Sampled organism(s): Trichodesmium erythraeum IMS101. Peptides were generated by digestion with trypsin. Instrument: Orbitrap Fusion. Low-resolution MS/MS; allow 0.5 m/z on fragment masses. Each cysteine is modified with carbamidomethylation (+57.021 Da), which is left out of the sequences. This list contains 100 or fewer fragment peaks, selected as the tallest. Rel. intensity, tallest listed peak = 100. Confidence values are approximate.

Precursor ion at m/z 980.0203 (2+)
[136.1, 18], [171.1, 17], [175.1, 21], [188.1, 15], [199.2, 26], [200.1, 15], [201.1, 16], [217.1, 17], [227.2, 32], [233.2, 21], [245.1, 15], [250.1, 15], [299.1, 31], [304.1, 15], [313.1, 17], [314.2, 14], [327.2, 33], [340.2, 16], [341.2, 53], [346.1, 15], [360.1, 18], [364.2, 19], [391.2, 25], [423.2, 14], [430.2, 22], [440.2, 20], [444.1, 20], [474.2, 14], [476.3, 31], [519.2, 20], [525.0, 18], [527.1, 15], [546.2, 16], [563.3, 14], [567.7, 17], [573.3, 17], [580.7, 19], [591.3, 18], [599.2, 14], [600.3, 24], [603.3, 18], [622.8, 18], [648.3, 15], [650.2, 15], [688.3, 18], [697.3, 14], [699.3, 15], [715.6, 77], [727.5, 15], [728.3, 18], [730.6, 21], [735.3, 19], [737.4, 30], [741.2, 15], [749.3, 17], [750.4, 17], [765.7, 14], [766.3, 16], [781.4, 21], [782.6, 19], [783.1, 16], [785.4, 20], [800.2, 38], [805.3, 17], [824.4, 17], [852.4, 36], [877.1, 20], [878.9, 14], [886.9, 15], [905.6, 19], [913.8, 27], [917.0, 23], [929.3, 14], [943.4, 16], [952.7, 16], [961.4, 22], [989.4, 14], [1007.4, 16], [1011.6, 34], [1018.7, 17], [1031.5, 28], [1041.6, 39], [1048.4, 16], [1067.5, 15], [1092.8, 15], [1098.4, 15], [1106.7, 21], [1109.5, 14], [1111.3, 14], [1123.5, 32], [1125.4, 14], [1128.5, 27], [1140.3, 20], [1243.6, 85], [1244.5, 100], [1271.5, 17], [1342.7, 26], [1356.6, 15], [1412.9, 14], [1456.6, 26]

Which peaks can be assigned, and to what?
175.1 (y1 +R), 648.3 (y6), 785.4 (y7 +H), 1031.5 (y9 +FV), 1243.6 (y11 +PD), 1342.7 (y12 +V), 728.3 (y13++ +I), 227.2 (b2 +LL), 341.2 (b3 +N), 430.2 (y4-H2O), 1128.5 (y10-H2O), 600.3 (b5-NH3), 699.3 (b6-NH3), 199.2 (a2), 313.1 (a3), 476.3 (a4), 688.3 (a6), 136.1 (immonium Y)

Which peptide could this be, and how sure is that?
LLNYIVPDFVHVTESGR
Confidence: secure, 99%

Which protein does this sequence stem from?
FeS assembly ATPase SufC (Tery_4356, Q10WM6), residues 226 to 242.

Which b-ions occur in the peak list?
b2 and b3.